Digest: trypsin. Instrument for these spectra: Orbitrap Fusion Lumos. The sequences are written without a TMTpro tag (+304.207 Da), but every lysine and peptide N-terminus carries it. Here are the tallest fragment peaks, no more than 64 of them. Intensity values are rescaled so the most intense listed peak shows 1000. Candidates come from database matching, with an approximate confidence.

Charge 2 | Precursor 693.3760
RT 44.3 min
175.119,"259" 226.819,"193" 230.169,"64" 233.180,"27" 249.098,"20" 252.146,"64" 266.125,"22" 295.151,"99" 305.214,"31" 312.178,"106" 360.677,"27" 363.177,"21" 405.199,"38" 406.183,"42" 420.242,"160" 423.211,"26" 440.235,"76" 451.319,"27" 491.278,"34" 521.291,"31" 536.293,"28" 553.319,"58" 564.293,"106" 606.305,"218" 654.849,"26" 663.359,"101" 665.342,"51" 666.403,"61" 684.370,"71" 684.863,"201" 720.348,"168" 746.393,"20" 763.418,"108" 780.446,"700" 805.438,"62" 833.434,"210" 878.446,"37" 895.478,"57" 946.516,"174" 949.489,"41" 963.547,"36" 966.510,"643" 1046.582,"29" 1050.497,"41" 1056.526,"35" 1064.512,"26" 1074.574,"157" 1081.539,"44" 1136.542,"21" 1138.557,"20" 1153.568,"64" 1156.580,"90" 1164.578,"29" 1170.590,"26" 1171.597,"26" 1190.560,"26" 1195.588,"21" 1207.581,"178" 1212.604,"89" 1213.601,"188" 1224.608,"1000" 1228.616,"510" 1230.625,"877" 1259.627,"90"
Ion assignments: y1 at 175.12; y2 at 312.18; y3 at 440.24; y4 at 553.32; y5 at 666.40; y6 at 780.45; y7 at 895.48; y8 at 966.51; b1 at 420.24; b2 at 491.28; b3 at 606.31; b4 at 720.35; b5 at 833.43; b6 at 946.52; b7 at 1074.57; y2-NH3 at 295.15; y3-NH3 at 423.21; y4-NH3 at 536.29; y6-NH3 at 763.42; y7-NH3 at 878.45; y8-NH3 at 949.49; a5 at 805.44; a7 at 1046.58; p-H2O++ at 684.37; p-NH3++ at 684.86; QH internal at 266.13; tag ion at 305.21
Best candidate: DADNLLQHR
ID confidence: 0.99
PTMs: only the fixed ones
Calculated monoisotopic mass: 1384.7384 Da
Precursor error: -0.7 ppm
Precursor neutral mass: 1384.737 Da